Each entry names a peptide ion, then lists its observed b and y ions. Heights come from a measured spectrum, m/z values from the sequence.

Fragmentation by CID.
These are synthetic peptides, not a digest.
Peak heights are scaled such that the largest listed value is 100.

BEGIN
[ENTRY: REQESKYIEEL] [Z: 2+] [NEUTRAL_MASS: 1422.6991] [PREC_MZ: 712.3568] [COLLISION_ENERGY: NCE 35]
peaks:
productMz: 261.145, intensity: 5, label: y(2)
productMz: 286.151, intensity: 6, label: b(2)
productMz: 379.693, intensity: 1, label: b(6)(2+)
productMz: 390.187, intensity: 7, label: y(3)
productMz: 414.210, intensity: 12, label: b(3)
productMz: 441.234, intensity: 1, label: y(7)(2+)
productMz: 461.225, intensity: 10, label: b(7)(2+)
productMz: 503.271, intensity: 12, label: y(4)
productMz: 517.767, intensity: 17, label: b(8)(2+)
productMz: 543.252, intensity: 65, label: b(4)
productMz: 569.785, intensity: 1, label: y(9)(2+)
productMz: 582.288, intensity: 32, label: b(9)(2+)
productMz: 630.284, intensity: 41, label: b(5)
productMz: 634.306, intensity: 2, label: y(10)(2+)
productMz: 646.810, intensity: 100, label: b(10)(2+)
productMz: 666.334, intensity: 11, label: y(5)
productMz: 758.379, intensity: 73, label: b(6)
productMz: 794.429, intensity: 5, label: y(6)
productMz: 881.461, intensity: 18, label: y(7)
productMz: 921.442, intensity: 48, label: b(7)
productMz: 1010.504, intensity: 1, label: y(8)
productMz: 1034.526, intensity: 90, label: b(8)
productMz: 1138.563, intensity: 1, label: y(9)
productMz: 1163.569, intensity: 22, label: b(9)
productMz: 1267.605, intensity: 2, label: y(10)
productMz: 1292.612, intensity: 1, label: b(10)
END

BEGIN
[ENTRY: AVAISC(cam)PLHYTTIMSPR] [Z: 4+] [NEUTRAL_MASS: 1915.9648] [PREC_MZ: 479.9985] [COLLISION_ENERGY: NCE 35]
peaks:
productMz: 171.113, intensity: 36, label: b(2)
productMz: 175.119, intensity: 3, label: y(1)
productMz: 180.106, intensity: 1, label: y(3)(2+)
productMz: 242.150, intensity: 11, label: b(3)
productMz: 245.626, intensity: 10, label: y(4)(2+)
productMz: 272.172, intensity: 6, label: y(2)
productMz: 302.168, intensity: 5, label: y(5)(2+)
productMz: 352.692, intensity: 3, label: y(6)(2+)
productMz: 355.234, intensity: 15, label: b(4)
productMz: 359.204, intensity: 18, label: y(3)
productMz: 369.187, intensity: 3, label: y(9)(3+)
productMz: 403.215, intensity: 4, label: y(7)(2+)
productMz: 406.882, intensity: 3, label: y(10)(3+)
productMz: 439.232, intensity: 7, label: y(11)(3+)
productMz: 442.266, intensity: 11, label: b(5)
productMz: 475.250, intensity: 1, label: b(9)(2+)
productMz: 490.244, intensity: 37, label: y(4)
productMz: 492.576, intensity: 5, label: y(12)(3+)
productMz: 521.587, intensity: 26, label: y(13)(3+)
productMz: 553.277, intensity: 34, label: y(9)(2+)
productMz: 556.781, intensity: 10, label: b(10)(2+)
productMz: 559.281, intensity: 24, label: y(14)(3+)
productMz: 582.960, intensity: 100, label: y(15)(3+)
productMz: 602.297, intensity: 12, label: b(6)
productMz: 603.328, intensity: 10, label: y(5)
productMz: 607.305, intensity: 5, label: b(11)(2+)
productMz: 657.829, intensity: 16, label: b(12)(2+)
productMz: 658.345, intensity: 16, label: y(11)(2+)
productMz: 699.349, intensity: 3, label: b(7)
productMz: 704.376, intensity: 10, label: y(6)
productMz: 714.371, intensity: 8, label: b(13)(2+)
productMz: 738.360, intensity: 3, label: y(12)(2+)
productMz: 779.891, intensity: 1, label: b(14)(2+)
productMz: 781.876, intensity: 15, label: y(13)(2+)
productMz: 805.424, intensity: 1, label: y(7)
productMz: 812.433, intensity: 2, label: b(8)
productMz: 823.407, intensity: 1, label: b(15)(2+)
productMz: 873.937, intensity: 1, label: y(15)(2+)
productMz: 923.471, intensity: 1, label: y(16)(2+)
productMz: 949.492, intensity: 1, label: b(9)
productMz: 968.487, intensity: 1, label: y(8)
productMz: 1315.683, intensity: 1, label: y(11)
END

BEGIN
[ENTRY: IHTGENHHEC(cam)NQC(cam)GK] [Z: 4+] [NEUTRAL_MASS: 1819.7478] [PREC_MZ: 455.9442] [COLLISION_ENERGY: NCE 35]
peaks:
productMz: 147.113, intensity: 2, label: y(1)
productMz: 204.134, intensity: 4, label: y(2)
productMz: 205.113, intensity: 1, label: b(4)(2+)
productMz: 246.615, intensity: 2, label: y(4)(2+)
productMz: 251.150, intensity: 25, label: b(2)
productMz: 269.635, intensity: 1, label: b(5)(2+)
productMz: 303.637, intensity: 1, label: y(5)(2+)
productMz: 344.804, intensity: 1, label: y(8)(3+)
productMz: 352.198, intensity: 5, label: b(3)
productMz: 352.493, intensity: 5, label: b(9)(3+)
productMz: 364.165, intensity: 26, label: y(3)
productMz: 383.652, intensity: 5, label: y(6)(2+)
productMz: 390.491, intensity: 8, label: y(9)(3+)
productMz: 395.186, intensity: 3, label: b(7)(2+)
productMz: 405.837, intensity: 17, label: b(10)(3+)
productMz: 409.219, intensity: 3, label: b(4)
productMz: 428.505, intensity: 51, label: y(10)(3+)
productMz: 443.851, intensity: 29, label: b(11)(3+)
productMz: 463.715, intensity: 2, label: b(8)(2+)
productMz: 471.519, intensity: 4, label: y(11)(3+)
productMz: 486.537, intensity: 12, label: b(12)(3+)
productMz: 490.526, intensity: 3, label: y(12)(3+)
productMz: 492.223, intensity: 11, label: y(4)
productMz: 516.703, intensity: 7, label: y(8)(2+)
productMz: 524.209, intensity: 100, label: y(13)(3+)
productMz: 538.262, intensity: 13, label: b(5)
productMz: 569.895, intensity: 36, label: y(14)(3+)
productMz: 585.232, intensity: 6, label: y(9)(2+)
productMz: 606.266, intensity: 10, label: y(5)
productMz: 608.252, intensity: 4, label: b(10)(2+)
productMz: 642.254, intensity: 3, label: y(10)(2+)
productMz: 652.305, intensity: 1, label: b(6)
productMz: 665.273, intensity: 13, label: b(11)(2+)
productMz: 706.775, intensity: 1, label: y(11)(2+)
productMz: 729.302, intensity: 3, label: b(12)(2+)
productMz: 735.286, intensity: 1, label: y(12)(2+)
productMz: 766.297, intensity: 3, label: y(6)
productMz: 785.810, intensity: 1, label: y(13)(2+)
productMz: 789.364, intensity: 2, label: b(7)
productMz: 895.340, intensity: 1, label: y(7)
productMz: 926.423, intensity: 1, label: b(8)
END

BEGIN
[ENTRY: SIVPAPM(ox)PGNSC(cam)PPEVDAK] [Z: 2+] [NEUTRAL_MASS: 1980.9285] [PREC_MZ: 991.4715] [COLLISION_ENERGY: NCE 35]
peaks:
productMz: 300.192, intensity: 1, label: b(3)
productMz: 333.177, intensity: 1, label: y(3)
productMz: 397.245, intensity: 1, label: b(4)
productMz: 432.245, intensity: 1, label: y(4)
productMz: 468.282, intensity: 1, label: b(5)
productMz: 558.753, intensity: 1, label: y(10)(2+)
productMz: 561.288, intensity: 1, label: y(5)
productMz: 565.334, intensity: 1, label: b(6)
productMz: 587.264, intensity: 1, label: y(11)(2+)
productMz: 635.790, intensity: 1, label: y(12)(2+)
productMz: 658.341, intensity: 1, label: y(6)
productMz: 712.370, intensity: 2, label: b(7)
productMz: 755.393, intensity: 9, label: y(7)
productMz: 757.834, intensity: 24, label: y(14)(2+)
productMz: 793.353, intensity: 1, label: y(15)(2+)
productMz: 809.423, intensity: 1, label: b(8)
productMz: 841.879, intensity: 100, label: y(16)(2+)
productMz: 866.444, intensity: 1, label: b(9)
productMz: 891.413, intensity: 16, label: y(17)(2+)
productMz: 915.424, intensity: 1, label: y(8)
productMz: 980.487, intensity: 1, label: b(10)
productMz: 1002.456, intensity: 1, label: y(9)
productMz: 1067.519, intensity: 1, label: b(11)
productMz: 1116.499, intensity: 1, label: y(10)
productMz: 1173.521, intensity: 1, label: y(11)
productMz: 1227.550, intensity: 5, label: b(12)
productMz: 1270.573, intensity: 8, label: y(12)
productMz: 1324.602, intensity: 1, label: b(13)
productMz: 1417.609, intensity: 1, label: y(13)
productMz: 1514.661, intensity: 4, label: y(14)
productMz: 1550.698, intensity: 1, label: b(15)
productMz: 1585.698, intensity: 1, label: y(15)
productMz: 1649.766, intensity: 1, label: b(16)
productMz: 1682.751, intensity: 3, label: y(16)
productMz: 1764.793, intensity: 1, label: b(17)
productMz: 1781.820, intensity: 1, label: y(17)
productMz: 1835.830, intensity: 1, label: b(18)
END

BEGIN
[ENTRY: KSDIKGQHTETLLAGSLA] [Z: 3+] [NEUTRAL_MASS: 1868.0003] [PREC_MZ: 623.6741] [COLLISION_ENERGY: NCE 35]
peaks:
productMz: 203.139, intensity: 2, label: y(2)
productMz: 216.134, intensity: 1, label: b(2)
productMz: 222.626, intensity: 1, label: b(4)(2+)
productMz: 290.171, intensity: 1, label: y(3)
productMz: 315.184, intensity: 1, label: b(6)(2+)
productMz: 331.161, intensity: 1, label: b(3)
productMz: 347.193, intensity: 1, label: y(4)
productMz: 379.214, intensity: 1, label: b(7)(2+)
productMz: 418.230, intensity: 2, label: y(5)
productMz: 444.245, intensity: 1, label: b(4)
productMz: 447.743, intensity: 1, label: b(8)(2+)
productMz: 498.267, intensity: 1, label: b(9)(2+)
productMz: 531.314, intensity: 2, label: y(6)
productMz: 556.801, intensity: 17, label: y(11)(2+)
productMz: 572.340, intensity: 1, label: b(5)
productMz: 613.312, intensity: 1, label: b(11)(2+)
productMz: 629.362, intensity: 1, label: b(6)
productMz: 644.398, intensity: 1, label: y(7)
productMz: 649.341, intensity: 1, label: y(13)(2+)
productMz: 669.854, intensity: 3, label: b(12)(2+)
productMz: 713.388, intensity: 1, label: y(14)(2+)
productMz: 726.396, intensity: 19, label: b(13)(2+)
productMz: 745.445, intensity: 1, label: y(8)
productMz: 757.420, intensity: 1, label: b(7)
productMz: 761.915, intensity: 23, label: b(14)(2+)
productMz: 769.930, intensity: 2, label: y(15)(2+)
productMz: 790.426, intensity: 15, label: b(15)(2+)
productMz: 827.444, intensity: 3, label: y(16)(2+)
productMz: 833.942, intensity: 100, label: b(16)(2+)
productMz: 870.960, intensity: 4, label: y(17)(2+)
productMz: 874.488, intensity: 1, label: y(9)
productMz: 890.484, intensity: 10, label: b(17)(2+)
productMz: 894.479, intensity: 1, label: b(8)
productMz: 975.536, intensity: 1, label: y(10)
productMz: 995.527, intensity: 1, label: b(9)
productMz: 1124.569, intensity: 1, label: b(10)
productMz: 1451.785, intensity: 1, label: b(13)
END

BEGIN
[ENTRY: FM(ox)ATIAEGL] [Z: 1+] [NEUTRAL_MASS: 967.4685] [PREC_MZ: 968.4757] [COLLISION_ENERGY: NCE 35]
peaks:
productMz: 295.111, intensity: 6, label: b(2)
productMz: 318.166, intensity: 1, label: y(3)
productMz: 366.148, intensity: 11, label: b(3)
productMz: 389.203, intensity: 5, label: y(4)
productMz: 467.196, intensity: 14, label: b(4)
productMz: 502.287, intensity: 15, label: y(5)
productMz: 580.280, intensity: 60, label: b(5)
productMz: 603.335, intensity: 15, label: y(6)
productMz: 651.317, intensity: 33, label: b(6)
productMz: 674.372, intensity: 24, label: y(7)
productMz: 780.360, intensity: 100, label: b(7)
productMz: 821.407, intensity: 2, label: y(8)
productMz: 837.381, intensity: 53, label: b(8)
END

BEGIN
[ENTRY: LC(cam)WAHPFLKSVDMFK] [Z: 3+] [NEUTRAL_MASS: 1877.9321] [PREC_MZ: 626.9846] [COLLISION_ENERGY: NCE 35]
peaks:
productMz: 213.114, intensity: 1, label: y(3)(2+)
productMz: 274.122, intensity: 7, label: b(2)
productMz: 294.181, intensity: 1, label: y(2)
productMz: 320.162, intensity: 1, label: y(5)(2+)
productMz: 334.652, intensity: 1, label: b(5)(2+)
productMz: 383.179, intensity: 1, label: b(6)(2+)
productMz: 425.222, intensity: 5, label: y(3)
productMz: 456.713, intensity: 1, label: b(7)(2+)
productMz: 460.201, intensity: 2, label: b(3)
productMz: 484.268, intensity: 1, label: y(8)(2+)
productMz: 513.255, intensity: 2, label: b(8)(2+)
productMz: 531.238, intensity: 2, label: b(4)
productMz: 540.249, intensity: 1, label: y(4)
productMz: 557.802, intensity: 1, label: y(9)(2+)
productMz: 577.302, intensity: 2, label: b(9)(2+)
productMz: 606.328, intensity: 11, label: y(10)(2+)
productMz: 620.818, intensity: 6, label: b(10)(2+)
productMz: 639.317, intensity: 1, label: y(5)
productMz: 668.297, intensity: 5, label: b(5)
productMz: 670.353, intensity: 1, label: b(11)(2+)
productMz: 674.858, intensity: 7, label: y(11)(2+)
productMz: 710.376, intensity: 15, label: y(12)(2+)
productMz: 726.349, intensity: 4, label: y(6)
productMz: 727.866, intensity: 8, label: b(12)(2+)
productMz: 765.350, intensity: 1, label: b(6)
productMz: 793.386, intensity: 1, label: b(13)(2+)
productMz: 803.416, intensity: 100, label: y(13)(2+)
productMz: 854.444, intensity: 2, label: y(7)
productMz: 866.921, intensity: 2, label: b(14)(2+)
productMz: 883.431, intensity: 14, label: y(14)(2+)
productMz: 912.419, intensity: 1, label: b(7)
productMz: 967.528, intensity: 1, label: y(8)
productMz: 1025.503, intensity: 3, label: b(8)
productMz: 1114.597, intensity: 1, label: y(9)
productMz: 1153.598, intensity: 1, label: b(9)
productMz: 1211.649, intensity: 3, label: y(10)
END

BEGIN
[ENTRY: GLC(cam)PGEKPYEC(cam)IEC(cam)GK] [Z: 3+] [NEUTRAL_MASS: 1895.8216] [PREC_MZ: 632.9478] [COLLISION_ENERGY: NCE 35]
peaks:
productMz: 204.134, intensity: 1, label: y(2)
productMz: 247.107, intensity: 1, label: y(4)(2+)
productMz: 331.143, intensity: 11, label: b(3)
productMz: 364.165, intensity: 1, label: y(3)
productMz: 383.665, intensity: 1, label: y(6)(2+)
productMz: 420.208, intensity: 1, label: b(8)(2+)
productMz: 428.196, intensity: 1, label: b(4)
productMz: 448.186, intensity: 1, label: y(7)(2+)
productMz: 485.218, intensity: 1, label: b(5)
productMz: 493.208, intensity: 2, label: y(4)
productMz: 501.739, intensity: 1, label: b(9)(2+)
productMz: 566.261, intensity: 2, label: b(10)(2+)
productMz: 578.244, intensity: 2, label: y(9)(2+)
productMz: 606.292, intensity: 2, label: y(5)
productMz: 614.260, intensity: 7, label: b(6)
productMz: 642.292, intensity: 1, label: y(10)(2+)
productMz: 646.276, intensity: 1, label: b(11)(2+)
productMz: 702.818, intensity: 1, label: b(12)(2+)
productMz: 706.813, intensity: 1, label: y(11)(2+)
productMz: 735.324, intensity: 2, label: y(12)(2+)
productMz: 742.355, intensity: 1, label: b(7)
productMz: 766.322, intensity: 2, label: y(6)
productMz: 767.339, intensity: 1, label: b(13)(2+)
productMz: 783.850, intensity: 100, label: y(13)(2+)
productMz: 863.865, intensity: 12, label: y(14)(2+)
productMz: 875.865, intensity: 1, label: b(15)(2+)
productMz: 895.365, intensity: 1, label: y(7)
productMz: 920.407, intensity: 1, label: y(15)(2+)
productMz: 1002.471, intensity: 1, label: b(9)
productMz: 1058.428, intensity: 1, label: y(8)
productMz: 1131.514, intensity: 1, label: b(10)
productMz: 1155.481, intensity: 1, label: y(9)
productMz: 1291.545, intensity: 1, label: b(11)
END

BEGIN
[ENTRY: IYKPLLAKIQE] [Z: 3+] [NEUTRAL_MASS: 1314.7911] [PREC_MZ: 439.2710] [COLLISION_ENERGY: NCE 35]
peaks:
productMz: 148.060, intensity: 6, label: y(1)
productMz: 259.153, intensity: 1, label: y(4)(2+)
productMz: 276.119, intensity: 1, label: y(2)
productMz: 277.155, intensity: 9, label: b(2)
productMz: 294.671, intensity: 11, label: y(5)(2+)
productMz: 308.197, intensity: 6, label: b(5)(2+)
productMz: 351.213, intensity: 36, label: y(6)(2+)
productMz: 364.739, intensity: 26, label: b(6)(2+)
productMz: 389.203, intensity: 2, label: y(3)
productMz: 400.257, intensity: 5, label: b(7)(2+)
productMz: 405.250, intensity: 1, label: b(3)
productMz: 456.282, intensity: 3, label: y(8)(2+)
productMz: 464.305, intensity: 1, label: b(8)(2+)
productMz: 502.302, intensity: 1, label: b(4)
productMz: 517.298, intensity: 8, label: y(4)
productMz: 520.329, intensity: 37, label: y(9)(2+)
productMz: 520.847, intensity: 22, label: b(9)(2+)
productMz: 584.876, intensity: 34, label: b(10)(2+)
productMz: 588.335, intensity: 35, label: y(5)
productMz: 601.861, intensity: 100, label: y(10)(2+)
productMz: 615.386, intensity: 9, label: b(5)
productMz: 701.419, intensity: 6, label: y(6)
productMz: 728.471, intensity: 4, label: b(6)
productMz: 799.508, intensity: 2, label: b(7)
productMz: 814.503, intensity: 1, label: y(7)
productMz: 911.556, intensity: 8, label: y(8)
productMz: 927.603, intensity: 1, label: b(8)
productMz: 1039.651, intensity: 1, label: y(9)
productMz: 1040.687, intensity: 1, label: b(9)
END

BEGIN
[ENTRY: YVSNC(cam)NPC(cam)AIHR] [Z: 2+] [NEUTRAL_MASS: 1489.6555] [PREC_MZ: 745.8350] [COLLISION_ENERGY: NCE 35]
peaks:
productMz: 263.139, intensity: 4, label: b(2)
productMz: 312.178, intensity: 28, label: y(2)
productMz: 350.171, intensity: 2, label: b(3)
productMz: 425.262, intensity: 23, label: y(3)
productMz: 434.216, intensity: 3, label: y(7)(2+)
productMz: 464.214, intensity: 4, label: b(4)
productMz: 496.299, intensity: 14, label: y(4)
productMz: 514.232, intensity: 1, label: y(8)(2+)
productMz: 571.253, intensity: 21, label: y(9)(2+)
productMz: 614.769, intensity: 100, label: y(10)(2+)
productMz: 624.245, intensity: 9, label: b(5)
productMz: 656.330, intensity: 10, label: y(5)
productMz: 664.303, intensity: 11, label: y(11)(2+)
productMz: 738.288, intensity: 9, label: b(6)
productMz: 753.382, intensity: 71, label: y(6)
productMz: 835.340, intensity: 2, label: b(7)
productMz: 867.425, intensity: 32, label: y(7)
productMz: 995.371, intensity: 2, label: b(8)
productMz: 1027.456, intensity: 21, label: y(8)
productMz: 1066.408, intensity: 6, label: b(9)
productMz: 1141.499, intensity: 10, label: y(9)
productMz: 1179.492, intensity: 12, label: b(10)
productMz: 1228.531, intensity: 29, label: y(10)
productMz: 1316.551, intensity: 23, label: b(11)
END

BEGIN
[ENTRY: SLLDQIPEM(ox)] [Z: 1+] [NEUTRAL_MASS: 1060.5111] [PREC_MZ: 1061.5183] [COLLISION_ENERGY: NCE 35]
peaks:
productMz: 314.207, intensity: 2, label: b(3)
productMz: 392.149, intensity: 100, label: y(3)
productMz: 429.234, intensity: 4, label: b(4)
productMz: 505.233, intensity: 14, label: y(4)
productMz: 557.293, intensity: 4, label: b(5)
productMz: 633.291, intensity: 5, label: y(5)
productMz: 670.377, intensity: 85, label: b(6)
productMz: 748.318, intensity: 4, label: y(6)
productMz: 767.430, intensity: 2, label: b(7)
productMz: 861.402, intensity: 5, label: y(7)
productMz: 896.472, intensity: 26, label: b(8)
productMz: 974.486, intensity: 1, label: y(8)
END

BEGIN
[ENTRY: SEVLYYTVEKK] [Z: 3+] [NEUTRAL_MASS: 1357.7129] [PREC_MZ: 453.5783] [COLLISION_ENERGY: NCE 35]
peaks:
productMz: 138.108, intensity: 1, label: y(2)(2+)
productMz: 147.113, intensity: 3, label: y(1)
productMz: 202.629, intensity: 1, label: y(3)(2+)
productMz: 217.082, intensity: 97, label: b(2)
productMz: 252.163, intensity: 2, label: y(4)(2+)
productMz: 275.208, intensity: 15, label: y(2)
productMz: 302.687, intensity: 6, label: y(5)(2+)
productMz: 316.150, intensity: 19, label: b(3)
productMz: 384.219, intensity: 9, label: y(6)(2+)
productMz: 404.250, intensity: 4, label: y(3)
productMz: 429.234, intensity: 7, label: b(4)
productMz: 465.750, intensity: 21, label: y(7)(2+)
productMz: 503.319, intensity: 7, label: y(4)
productMz: 522.292, intensity: 100, label: y(8)(2+)
productMz: 592.298, intensity: 7, label: b(5)
productMz: 604.366, intensity: 10, label: y(5)
productMz: 606.811, intensity: 3, label: b(10)(2+)
productMz: 636.348, intensity: 21, label: y(10)(2+)
productMz: 755.361, intensity: 2, label: b(6)
productMz: 767.430, intensity: 8, label: y(6)
productMz: 856.409, intensity: 1, label: b(7)
productMz: 930.493, intensity: 7, label: y(7)
productMz: 955.477, intensity: 1, label: b(8)
productMz: 1043.577, intensity: 1, label: y(8)
productMz: 1084.520, intensity: 1, label: b(9)
END